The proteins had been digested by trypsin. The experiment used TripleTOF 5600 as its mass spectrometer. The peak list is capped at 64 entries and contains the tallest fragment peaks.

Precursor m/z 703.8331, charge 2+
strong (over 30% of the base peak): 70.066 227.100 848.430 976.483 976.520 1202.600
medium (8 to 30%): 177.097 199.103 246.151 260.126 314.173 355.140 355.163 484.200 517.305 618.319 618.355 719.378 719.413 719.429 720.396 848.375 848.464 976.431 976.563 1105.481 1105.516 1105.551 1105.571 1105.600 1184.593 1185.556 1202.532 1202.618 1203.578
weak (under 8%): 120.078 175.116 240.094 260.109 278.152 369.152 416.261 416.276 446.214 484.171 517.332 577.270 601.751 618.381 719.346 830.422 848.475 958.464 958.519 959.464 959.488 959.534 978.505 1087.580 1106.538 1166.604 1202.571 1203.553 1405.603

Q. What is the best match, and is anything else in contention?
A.
  GFPEQETTTAVAR | 99%

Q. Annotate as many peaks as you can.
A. 175.116 is y1+ +R, 246.151 is y2+ +A, 416.261 is y4+ +AV, 517.305 is y5+ +T, 618.355 is y6+ +T, 719.413 is y7+ +T, 848.464 is y8+ +E, 976.520 is y9+ +Q, 1105.551 is y10+ +E, 1202.600 is y11+ +P, 830.422 is y8-H2O+, 958.519 is y9-H2O+, 959.488 is y9-NH3+, 1087.580 is y10-H2O+, 1184.593 is y11-H2O+, 1185.556 is y11-NH3+, 177.097 is a2+, 199.103 is int PE-CO, 227.100 is int PE, 355.163 is int PEQ, 484.200 is int PEQE, 70.066 is imm P, 959.534 is y9-H2O+ 13C, 1106.538 is y10+ 13C